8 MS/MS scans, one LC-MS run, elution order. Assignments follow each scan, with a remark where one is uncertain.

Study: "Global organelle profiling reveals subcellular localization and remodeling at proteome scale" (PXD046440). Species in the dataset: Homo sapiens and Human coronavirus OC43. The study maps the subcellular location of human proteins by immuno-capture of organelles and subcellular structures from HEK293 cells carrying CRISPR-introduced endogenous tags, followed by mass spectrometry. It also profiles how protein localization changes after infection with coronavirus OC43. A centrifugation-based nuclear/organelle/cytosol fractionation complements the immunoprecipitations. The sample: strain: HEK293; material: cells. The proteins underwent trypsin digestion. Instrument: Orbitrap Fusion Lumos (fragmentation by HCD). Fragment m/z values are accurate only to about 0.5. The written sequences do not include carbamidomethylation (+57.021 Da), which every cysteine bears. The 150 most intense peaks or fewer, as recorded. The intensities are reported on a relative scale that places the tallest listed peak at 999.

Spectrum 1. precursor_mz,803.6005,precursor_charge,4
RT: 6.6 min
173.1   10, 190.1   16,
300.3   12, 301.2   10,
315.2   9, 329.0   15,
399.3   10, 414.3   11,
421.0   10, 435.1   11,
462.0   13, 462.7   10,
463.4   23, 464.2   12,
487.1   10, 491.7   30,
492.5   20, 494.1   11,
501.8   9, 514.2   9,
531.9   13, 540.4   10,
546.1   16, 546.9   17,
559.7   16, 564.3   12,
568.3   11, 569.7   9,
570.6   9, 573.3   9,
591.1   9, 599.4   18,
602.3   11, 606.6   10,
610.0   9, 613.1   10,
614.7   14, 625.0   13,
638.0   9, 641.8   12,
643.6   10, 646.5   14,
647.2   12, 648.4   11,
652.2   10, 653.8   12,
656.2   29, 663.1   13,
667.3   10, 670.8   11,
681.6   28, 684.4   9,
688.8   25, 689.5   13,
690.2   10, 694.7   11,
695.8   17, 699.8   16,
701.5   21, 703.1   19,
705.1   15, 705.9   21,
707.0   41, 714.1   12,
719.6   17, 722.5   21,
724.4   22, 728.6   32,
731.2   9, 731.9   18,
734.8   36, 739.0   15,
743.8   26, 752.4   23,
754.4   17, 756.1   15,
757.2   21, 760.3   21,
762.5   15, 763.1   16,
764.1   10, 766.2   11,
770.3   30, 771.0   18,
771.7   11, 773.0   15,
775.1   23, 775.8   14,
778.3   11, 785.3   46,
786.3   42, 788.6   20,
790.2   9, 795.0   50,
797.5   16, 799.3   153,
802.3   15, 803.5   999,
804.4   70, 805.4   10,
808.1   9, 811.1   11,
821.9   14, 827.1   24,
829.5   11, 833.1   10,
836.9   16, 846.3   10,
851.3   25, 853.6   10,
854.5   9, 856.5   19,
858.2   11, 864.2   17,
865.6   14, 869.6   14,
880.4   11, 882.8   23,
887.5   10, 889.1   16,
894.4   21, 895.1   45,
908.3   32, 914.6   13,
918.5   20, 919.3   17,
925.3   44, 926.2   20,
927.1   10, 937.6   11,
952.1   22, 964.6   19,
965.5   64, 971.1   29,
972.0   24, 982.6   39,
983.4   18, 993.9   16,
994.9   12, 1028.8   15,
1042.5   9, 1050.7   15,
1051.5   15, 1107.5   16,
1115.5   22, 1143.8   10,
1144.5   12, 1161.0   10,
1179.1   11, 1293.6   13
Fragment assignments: 462.0 y6, 656.2 y8 +GH, 173.1 b2 +DG, 965.5 b23++, 795.0 b29+++
Possible identities:
1. DGQGTAGGHGSGGGQRPGGGHGSGGGQGPGDGHGSGGGK selected as M+1 - tentative
2. DGQGTAGGHGSGGGQRPGGGHGSGGGQ[+0.9840]GPGDGHGSGGGK - speculative
3. DGQ[+0.9840]GTAGGHGSGGGQRPGGGHGSGGGQGPGDGHGSGGGK - speculative

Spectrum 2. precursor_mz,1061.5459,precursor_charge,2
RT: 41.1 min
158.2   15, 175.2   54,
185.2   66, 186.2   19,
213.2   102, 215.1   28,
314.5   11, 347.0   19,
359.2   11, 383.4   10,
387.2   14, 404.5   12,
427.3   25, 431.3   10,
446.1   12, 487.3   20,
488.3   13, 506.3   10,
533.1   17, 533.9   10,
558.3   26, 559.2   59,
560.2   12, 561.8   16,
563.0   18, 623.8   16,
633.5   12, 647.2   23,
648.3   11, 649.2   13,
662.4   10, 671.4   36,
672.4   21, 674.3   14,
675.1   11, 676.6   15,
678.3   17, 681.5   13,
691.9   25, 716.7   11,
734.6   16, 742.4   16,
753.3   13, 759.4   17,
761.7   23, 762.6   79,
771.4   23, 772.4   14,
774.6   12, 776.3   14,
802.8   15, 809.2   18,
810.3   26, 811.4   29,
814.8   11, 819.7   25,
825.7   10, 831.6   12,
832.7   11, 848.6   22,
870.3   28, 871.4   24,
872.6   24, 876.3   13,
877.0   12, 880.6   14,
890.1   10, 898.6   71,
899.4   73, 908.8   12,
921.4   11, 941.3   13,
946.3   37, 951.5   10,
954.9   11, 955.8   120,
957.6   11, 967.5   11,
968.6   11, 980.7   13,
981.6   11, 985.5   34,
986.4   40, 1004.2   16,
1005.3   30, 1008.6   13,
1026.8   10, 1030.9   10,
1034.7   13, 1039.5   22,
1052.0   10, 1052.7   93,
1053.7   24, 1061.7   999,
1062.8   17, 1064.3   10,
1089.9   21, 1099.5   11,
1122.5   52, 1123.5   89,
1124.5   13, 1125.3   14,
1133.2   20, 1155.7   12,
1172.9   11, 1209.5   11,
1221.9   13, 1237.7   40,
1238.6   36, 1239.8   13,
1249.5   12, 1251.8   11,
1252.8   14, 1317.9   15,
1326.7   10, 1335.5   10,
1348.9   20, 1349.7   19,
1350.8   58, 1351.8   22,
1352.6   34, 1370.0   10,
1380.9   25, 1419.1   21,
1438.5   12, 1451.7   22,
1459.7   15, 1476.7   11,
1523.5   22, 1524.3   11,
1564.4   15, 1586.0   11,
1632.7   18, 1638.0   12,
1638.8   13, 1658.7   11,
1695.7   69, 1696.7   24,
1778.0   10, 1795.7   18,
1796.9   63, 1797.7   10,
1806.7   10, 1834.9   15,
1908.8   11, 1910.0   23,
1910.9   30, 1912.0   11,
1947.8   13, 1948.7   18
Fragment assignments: 175.2 y1 +R, 359.2 y3 +AI, 487.3 y4 +Q, 558.3 y5 +A, 671.4 y6 +L, 742.4 y7 +A, 986.4 y9 +DQ[+0.9840], 1123.5 y10 +H, 1238.6 y11 +D, 676.6 y12++ +I, 762.6 y14++ +GD, 1695.7 y16 +GD, 848.6 y16++, 1796.9 y17 +T, 899.4 y17++, 1910.0 y18 +I, 955.8 y18++, 213.2 b2 +IV, 427.3 b4 +IT, 771.4 b8, 1451.7 b14, 1834.9 b18, 185.2 a2, 1052.7 parent-H2O++, 772.4 b8 13C, 1124.5 y10 13C, 1239.8 y11 13C, 1696.7 y16 13C, 1797.7 y17 13C, 1910.9 y18 13C
Possible identities:
1. IVITGDGDIDHDQ[+0.9840]ALAQAIR - fair

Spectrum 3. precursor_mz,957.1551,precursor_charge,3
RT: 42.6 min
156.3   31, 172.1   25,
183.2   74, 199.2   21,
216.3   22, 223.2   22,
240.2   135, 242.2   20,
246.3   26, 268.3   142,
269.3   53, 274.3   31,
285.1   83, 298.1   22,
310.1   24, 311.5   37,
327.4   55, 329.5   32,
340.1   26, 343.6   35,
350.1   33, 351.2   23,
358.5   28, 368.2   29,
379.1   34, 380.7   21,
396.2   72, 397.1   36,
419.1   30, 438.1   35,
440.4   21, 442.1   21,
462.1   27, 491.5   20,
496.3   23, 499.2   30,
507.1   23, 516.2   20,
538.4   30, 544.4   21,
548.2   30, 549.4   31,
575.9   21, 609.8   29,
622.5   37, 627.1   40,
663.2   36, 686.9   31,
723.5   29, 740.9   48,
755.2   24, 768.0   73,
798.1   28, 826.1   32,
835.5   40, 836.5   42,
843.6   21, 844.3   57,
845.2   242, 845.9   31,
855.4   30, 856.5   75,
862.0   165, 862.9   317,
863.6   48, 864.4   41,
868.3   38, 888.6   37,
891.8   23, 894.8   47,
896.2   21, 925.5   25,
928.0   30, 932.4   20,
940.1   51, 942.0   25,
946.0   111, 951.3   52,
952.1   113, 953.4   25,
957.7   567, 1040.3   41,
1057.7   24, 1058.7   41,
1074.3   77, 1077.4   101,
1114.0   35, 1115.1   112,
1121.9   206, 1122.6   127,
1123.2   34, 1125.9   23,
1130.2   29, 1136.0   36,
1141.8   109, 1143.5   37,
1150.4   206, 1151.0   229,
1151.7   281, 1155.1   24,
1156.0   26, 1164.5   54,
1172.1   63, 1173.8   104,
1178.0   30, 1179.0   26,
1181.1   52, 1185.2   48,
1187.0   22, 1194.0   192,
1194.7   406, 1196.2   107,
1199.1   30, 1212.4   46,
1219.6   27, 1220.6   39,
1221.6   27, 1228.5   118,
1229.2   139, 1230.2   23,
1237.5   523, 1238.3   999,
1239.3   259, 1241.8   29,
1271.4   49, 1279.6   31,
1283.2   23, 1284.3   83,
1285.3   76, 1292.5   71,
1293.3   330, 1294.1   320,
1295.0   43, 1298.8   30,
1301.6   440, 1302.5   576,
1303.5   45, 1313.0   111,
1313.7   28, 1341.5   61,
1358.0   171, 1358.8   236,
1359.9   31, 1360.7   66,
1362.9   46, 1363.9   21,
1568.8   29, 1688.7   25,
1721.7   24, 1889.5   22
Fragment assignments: 246.3 y2 +VK, 1688.7 y13, 845.2 y13++, 1121.9 y18++, 1151.0 y19++ +G, 1194.0 y20++ +S, 1237.5 y21++ +S, 1301.6 y22++ +Q, 1358.0 y23++ +I, 268.3 b3 +GPI, 1313.0 b23++, 1228.5 y21-H2O++, 240.2 a3, 1141.8 y9 or y19-H2O++
Possible identities:
1. GPIQSSGPTIQDYLN[+0.9840]RPRPTWEEVK - tentative
2. GPIQSSGPTIQ[+0.9840]DYLNRPRPTWEEVK - speculative

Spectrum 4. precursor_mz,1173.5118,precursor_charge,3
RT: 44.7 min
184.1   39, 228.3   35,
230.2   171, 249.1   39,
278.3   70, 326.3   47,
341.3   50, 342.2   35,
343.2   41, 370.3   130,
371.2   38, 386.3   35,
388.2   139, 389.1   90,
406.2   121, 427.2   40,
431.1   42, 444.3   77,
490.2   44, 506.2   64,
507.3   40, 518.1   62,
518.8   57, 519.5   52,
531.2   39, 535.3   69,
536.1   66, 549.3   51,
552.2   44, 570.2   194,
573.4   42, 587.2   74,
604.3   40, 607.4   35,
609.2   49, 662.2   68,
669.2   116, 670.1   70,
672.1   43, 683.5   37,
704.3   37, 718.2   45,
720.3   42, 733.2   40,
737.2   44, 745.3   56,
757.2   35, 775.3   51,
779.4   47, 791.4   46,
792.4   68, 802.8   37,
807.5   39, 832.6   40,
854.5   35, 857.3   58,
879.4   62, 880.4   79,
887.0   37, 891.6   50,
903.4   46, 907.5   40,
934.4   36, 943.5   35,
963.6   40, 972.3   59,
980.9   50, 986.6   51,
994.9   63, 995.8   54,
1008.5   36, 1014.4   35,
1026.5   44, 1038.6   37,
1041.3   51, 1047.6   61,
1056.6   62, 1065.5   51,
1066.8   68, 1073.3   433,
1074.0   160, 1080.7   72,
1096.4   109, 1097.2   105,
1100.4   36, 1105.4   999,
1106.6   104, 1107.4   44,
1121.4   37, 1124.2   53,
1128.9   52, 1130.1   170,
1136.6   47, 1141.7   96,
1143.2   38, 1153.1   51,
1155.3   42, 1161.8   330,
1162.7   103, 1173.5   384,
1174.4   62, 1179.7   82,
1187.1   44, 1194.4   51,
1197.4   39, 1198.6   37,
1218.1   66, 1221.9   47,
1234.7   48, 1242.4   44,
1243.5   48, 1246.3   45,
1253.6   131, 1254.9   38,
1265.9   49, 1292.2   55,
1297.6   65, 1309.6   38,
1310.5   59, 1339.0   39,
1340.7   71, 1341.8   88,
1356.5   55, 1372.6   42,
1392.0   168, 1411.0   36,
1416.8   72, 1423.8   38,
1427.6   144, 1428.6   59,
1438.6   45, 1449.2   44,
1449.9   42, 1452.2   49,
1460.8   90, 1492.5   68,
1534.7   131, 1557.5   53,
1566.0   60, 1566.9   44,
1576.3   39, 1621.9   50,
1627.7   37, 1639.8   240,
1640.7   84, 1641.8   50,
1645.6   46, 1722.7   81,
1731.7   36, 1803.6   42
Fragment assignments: 278.3 y2 +MK, 406.2 y3 +Q, 792.4 y7, 879.4 y8 +S, 1026.5 y9 +F, 1356.5 y12 +NSE, 1427.6 y13 +A, 1639.8 y15 +PD, 1105.4 y20++, 1161.8 y21++ +I, 1253.6 y23++ +AI, 230.2 b2 +ND, 535.3 b5 +GTF, 1309.6 b13, 1731.7 b17, 370.3 b4-H2O, 1179.7 b12-NH3, 1073.3 b21-NH3++, 388.2 b4 or y3-H2O, 1096.4 y20-H2O++ or y20-NH3++, 1428.6 y13 13C, 1640.7 y15 13C
Possible identities:
1. NDGTFSDTSSAIIPSTHM[+15.9949]PDANSEFSSGEIQMK selected as M+1 - tentative

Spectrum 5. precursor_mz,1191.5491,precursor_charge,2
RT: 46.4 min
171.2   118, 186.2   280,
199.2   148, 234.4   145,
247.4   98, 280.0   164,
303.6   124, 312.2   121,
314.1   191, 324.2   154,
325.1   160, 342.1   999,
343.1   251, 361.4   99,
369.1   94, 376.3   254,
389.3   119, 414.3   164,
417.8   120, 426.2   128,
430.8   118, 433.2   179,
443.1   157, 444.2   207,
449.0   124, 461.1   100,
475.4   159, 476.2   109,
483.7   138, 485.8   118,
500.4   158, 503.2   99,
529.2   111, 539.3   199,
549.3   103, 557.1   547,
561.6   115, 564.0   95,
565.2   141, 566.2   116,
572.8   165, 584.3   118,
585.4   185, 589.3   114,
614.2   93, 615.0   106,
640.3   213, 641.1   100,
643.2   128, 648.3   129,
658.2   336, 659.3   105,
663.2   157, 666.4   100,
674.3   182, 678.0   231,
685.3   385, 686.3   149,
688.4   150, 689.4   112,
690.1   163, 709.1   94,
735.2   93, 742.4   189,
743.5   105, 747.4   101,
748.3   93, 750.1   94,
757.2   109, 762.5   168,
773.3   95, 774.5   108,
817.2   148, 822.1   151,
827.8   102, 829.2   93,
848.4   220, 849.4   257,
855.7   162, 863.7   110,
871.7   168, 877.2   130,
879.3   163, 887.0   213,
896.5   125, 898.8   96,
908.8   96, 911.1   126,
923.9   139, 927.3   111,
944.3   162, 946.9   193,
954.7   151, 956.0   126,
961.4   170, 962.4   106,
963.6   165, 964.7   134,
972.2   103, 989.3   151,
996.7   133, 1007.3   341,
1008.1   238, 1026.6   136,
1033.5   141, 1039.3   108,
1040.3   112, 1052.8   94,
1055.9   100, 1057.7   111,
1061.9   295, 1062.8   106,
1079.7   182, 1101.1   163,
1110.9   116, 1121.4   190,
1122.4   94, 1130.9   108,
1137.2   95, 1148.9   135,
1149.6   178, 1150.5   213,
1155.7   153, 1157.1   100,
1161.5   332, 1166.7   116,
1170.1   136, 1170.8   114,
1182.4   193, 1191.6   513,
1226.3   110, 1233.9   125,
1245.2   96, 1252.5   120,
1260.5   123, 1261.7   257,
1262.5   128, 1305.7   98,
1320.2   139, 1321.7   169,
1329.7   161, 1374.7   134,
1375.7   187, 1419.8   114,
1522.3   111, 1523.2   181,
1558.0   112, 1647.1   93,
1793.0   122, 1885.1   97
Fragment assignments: 342.1 y2 +CY, 443.1 y3 +T, 557.1 y5 +GG, 658.2 y6 +T, 773.3 y7 +D, 1007.3 y9 +M[+15.9949]S, 685.3 b7, 848.4 b8 +Y, 1149.6 b11 +N[+0.9840]VS, 1375.7 b13 +LI, 989.3 y9-H2O, 1182.4 parent-H2O++, 659.3 y6 13C, 686.3 b7 13C
Possible identities:
1. STGKPTLYN[+0.9840]VSLIM[+15.9949]SDTGGTCY - good
2. STGKPTLYNVSLIM[+15.9949]SDTGGTCY selected as M+1 - speculative

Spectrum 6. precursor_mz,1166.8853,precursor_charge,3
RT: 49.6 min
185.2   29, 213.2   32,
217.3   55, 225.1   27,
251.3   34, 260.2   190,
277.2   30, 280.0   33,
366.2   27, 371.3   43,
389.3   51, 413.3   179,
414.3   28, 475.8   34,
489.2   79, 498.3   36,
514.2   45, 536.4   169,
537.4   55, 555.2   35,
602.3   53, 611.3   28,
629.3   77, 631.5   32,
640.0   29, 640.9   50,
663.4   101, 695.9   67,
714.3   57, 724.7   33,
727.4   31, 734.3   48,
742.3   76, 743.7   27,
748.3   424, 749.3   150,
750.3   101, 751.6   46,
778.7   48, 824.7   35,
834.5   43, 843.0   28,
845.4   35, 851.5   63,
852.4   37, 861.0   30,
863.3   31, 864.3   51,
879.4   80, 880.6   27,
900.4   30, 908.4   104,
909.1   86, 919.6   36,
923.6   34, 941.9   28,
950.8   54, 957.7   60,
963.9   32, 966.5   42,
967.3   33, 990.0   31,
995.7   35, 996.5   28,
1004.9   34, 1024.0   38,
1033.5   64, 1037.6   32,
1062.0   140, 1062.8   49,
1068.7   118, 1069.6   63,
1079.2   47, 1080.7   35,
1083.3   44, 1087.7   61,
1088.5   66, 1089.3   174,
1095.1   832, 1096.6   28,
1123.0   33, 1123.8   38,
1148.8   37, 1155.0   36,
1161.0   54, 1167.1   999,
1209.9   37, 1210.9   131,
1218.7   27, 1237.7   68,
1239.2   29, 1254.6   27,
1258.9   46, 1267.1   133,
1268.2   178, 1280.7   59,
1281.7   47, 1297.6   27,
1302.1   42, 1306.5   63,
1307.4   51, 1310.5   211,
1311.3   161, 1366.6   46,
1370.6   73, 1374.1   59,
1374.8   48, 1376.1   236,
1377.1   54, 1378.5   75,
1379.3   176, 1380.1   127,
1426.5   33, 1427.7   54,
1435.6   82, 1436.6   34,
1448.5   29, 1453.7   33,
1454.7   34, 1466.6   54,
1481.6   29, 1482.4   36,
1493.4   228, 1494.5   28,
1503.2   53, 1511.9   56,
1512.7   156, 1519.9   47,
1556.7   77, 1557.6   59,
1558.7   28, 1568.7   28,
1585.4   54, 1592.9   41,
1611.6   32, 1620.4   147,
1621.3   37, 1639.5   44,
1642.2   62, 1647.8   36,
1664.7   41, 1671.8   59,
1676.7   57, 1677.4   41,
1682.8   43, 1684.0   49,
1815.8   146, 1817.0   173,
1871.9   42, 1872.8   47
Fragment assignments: 260.2 y2 +IK, 389.3 y3 +E, 536.4 y4 +F, 748.3 y6 +PD, 863.3 y7 +D, 1647.8 y13, 1815.8 y15 +PA, 908.4 y15++, 1210.9 y21++, 1267.1 y22++ +L, 1310.5 y23++ +S, 1379.3 y24++ +H, 1493.4 y26++ +DL, 1095.1 y29+++ +PSL, 514.2 b5, 629.3 b6 +D, 742.3 b7 +L, 879.4 b8 +H, 966.5 b9 +S, 1453.7 b14, 1376.1 b25++, 1620.4 b29++, 611.3 b6-H2O, 1435.6 b14-H2O or y25++, 537.4 y4 13C, 749.3 y6 13C, 1454.7 b14 13C, 1817.0 y15 13C
Possible identities:
1. TDPSLDLHSLSSAETQ[+0.9840]PAQEELREDPDFEIK - fair
2. TDPSLDLHSLSSAETQPAQ[+0.9840]EELREDPDFEIK - speculative

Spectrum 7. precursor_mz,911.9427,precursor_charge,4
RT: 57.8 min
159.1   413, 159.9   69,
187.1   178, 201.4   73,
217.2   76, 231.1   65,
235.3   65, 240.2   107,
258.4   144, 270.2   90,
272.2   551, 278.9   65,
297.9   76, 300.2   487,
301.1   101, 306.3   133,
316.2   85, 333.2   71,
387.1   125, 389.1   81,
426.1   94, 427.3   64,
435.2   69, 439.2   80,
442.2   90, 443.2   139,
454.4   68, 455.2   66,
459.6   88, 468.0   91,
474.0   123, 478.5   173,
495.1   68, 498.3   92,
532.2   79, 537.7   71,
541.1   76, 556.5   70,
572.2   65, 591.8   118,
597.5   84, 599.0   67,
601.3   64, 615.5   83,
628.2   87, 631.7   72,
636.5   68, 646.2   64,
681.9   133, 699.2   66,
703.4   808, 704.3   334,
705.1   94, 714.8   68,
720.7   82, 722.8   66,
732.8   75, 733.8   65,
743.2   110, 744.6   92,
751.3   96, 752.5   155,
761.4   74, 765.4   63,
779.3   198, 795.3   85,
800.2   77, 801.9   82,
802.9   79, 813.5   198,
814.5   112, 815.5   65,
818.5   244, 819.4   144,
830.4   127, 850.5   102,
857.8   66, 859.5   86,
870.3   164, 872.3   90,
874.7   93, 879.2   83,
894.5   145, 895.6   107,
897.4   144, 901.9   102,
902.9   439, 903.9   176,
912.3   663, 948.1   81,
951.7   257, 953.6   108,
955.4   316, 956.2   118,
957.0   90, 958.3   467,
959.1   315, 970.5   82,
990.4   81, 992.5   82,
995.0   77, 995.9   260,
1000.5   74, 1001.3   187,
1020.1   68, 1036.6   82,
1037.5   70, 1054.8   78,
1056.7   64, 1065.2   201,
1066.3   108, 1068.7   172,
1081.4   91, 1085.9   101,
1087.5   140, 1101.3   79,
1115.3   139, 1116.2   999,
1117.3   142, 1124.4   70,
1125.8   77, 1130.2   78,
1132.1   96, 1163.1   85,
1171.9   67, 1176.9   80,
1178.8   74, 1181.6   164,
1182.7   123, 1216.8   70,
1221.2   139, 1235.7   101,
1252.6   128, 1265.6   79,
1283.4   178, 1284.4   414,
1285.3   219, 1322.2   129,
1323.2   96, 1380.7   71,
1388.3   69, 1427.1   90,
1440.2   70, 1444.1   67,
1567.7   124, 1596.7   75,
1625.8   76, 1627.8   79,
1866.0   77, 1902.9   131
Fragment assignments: 703.4 y6, 818.5 y7 +D, 955.4 y8 +H, 478.5 y8++, 1068.7 y9 +L, 1181.6 y10 +L, 720.7 y12++ +EE, 951.7 y16++, 1036.6 y18++ +AV, 1065.2 y19++ +G, 1178.8 y21++ +QV, 958.3 y26+++, 300.2 b2 +LW, 872.3 b16++, 953.6 b17++ +Y, 498.3 b4-H2O, 272.2 a2, 813.5 y14++ or b15-H2O++, 870.3 b7 or y15++, 1001.3 y17++ or b18-H2O++, 159.1 Imm-W, 704.3 y6 13C, 819.4 y7 13C, 956.2 y8 13C, 1182.7 y10 13C
Possible identities:
1. LWSEEQPAHPLQVGAVYLGEEELLHDPMGQDR selected as M+1 - fair
2. LWSEEQ[+0.9840]PAHPLQVGAVYLGEEELLHDPMGQDR - speculative
3. LWSEEQPAHPLQ[+0.9840]VGAVYLGEEELLHDPMGQDR - speculative

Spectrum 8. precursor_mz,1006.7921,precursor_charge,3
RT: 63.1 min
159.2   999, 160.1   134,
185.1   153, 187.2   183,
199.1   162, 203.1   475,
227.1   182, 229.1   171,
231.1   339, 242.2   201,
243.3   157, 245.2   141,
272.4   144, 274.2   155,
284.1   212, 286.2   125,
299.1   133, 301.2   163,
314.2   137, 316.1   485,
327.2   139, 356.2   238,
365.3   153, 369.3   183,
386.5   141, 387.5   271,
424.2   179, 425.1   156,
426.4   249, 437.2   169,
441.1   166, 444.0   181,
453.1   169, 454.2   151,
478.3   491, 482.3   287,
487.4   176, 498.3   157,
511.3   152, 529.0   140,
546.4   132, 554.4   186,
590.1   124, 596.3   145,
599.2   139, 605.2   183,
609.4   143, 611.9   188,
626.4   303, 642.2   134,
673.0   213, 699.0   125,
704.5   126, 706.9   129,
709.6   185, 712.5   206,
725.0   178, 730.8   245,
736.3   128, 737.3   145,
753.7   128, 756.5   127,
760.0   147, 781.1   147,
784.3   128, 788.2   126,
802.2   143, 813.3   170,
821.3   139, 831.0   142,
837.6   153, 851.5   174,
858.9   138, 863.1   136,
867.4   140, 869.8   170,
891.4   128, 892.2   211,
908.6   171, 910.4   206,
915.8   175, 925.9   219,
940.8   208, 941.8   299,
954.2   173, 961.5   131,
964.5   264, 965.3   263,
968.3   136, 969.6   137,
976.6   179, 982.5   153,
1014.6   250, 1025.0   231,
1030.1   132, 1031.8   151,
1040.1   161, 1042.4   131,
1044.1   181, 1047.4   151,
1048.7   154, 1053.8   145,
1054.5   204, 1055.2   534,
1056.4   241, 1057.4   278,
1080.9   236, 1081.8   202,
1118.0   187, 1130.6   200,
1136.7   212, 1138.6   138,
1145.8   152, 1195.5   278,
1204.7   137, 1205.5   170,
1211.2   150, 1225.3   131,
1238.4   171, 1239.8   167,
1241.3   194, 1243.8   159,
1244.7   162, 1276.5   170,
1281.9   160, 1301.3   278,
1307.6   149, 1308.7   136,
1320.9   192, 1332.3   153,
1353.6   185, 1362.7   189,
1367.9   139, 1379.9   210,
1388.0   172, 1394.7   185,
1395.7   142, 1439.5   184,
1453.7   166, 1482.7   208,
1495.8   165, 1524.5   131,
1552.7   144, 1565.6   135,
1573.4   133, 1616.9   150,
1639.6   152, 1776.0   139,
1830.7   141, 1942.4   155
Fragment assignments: -
Possible identities: unassigned